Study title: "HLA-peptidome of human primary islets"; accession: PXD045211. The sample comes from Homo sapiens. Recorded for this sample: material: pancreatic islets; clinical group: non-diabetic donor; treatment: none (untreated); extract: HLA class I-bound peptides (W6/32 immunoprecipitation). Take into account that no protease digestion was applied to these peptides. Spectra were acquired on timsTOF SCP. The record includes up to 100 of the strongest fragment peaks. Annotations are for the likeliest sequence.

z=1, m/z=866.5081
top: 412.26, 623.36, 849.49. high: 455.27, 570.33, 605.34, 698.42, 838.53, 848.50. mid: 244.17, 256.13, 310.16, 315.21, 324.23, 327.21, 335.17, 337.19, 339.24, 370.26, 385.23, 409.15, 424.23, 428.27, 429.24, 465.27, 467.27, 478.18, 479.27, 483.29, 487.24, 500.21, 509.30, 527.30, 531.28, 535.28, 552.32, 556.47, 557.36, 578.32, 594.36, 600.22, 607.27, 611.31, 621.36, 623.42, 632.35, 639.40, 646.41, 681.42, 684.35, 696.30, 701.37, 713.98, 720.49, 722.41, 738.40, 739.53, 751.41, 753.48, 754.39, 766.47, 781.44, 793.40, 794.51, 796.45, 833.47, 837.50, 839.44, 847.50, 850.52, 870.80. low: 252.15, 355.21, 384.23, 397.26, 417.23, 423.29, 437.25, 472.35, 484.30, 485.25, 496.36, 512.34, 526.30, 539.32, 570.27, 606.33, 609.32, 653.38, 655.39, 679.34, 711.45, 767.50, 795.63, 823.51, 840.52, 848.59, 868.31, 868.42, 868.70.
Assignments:
  244.17 y2
  256.13 internal-SAP
  315.21 y3
  337.19 internal-APAP
  384.23 b4
  412.26 y4
  437.25 b5-H2O
  455.27 b5
  483.29 y5
  535.28 b6-NH3
  552.32 b6
  570.33 y6
  605.34 b7-H2O
  606.33 b7-NH3
  623.36 b7
  681.42 y7-NH3
  698.42 y7
  848.50 prec-H2O
  849.49 prec-NH3
Plausible peptides:
* PAKSAPAPK	secure
Modifications: none | Error: -1.5 ppm | Explained intensity: 51% | Bonds covered: 6 of 8 | Precursor neutral mass: 865.501 Da | Stretches of unproven order: P1-A2, P8-K9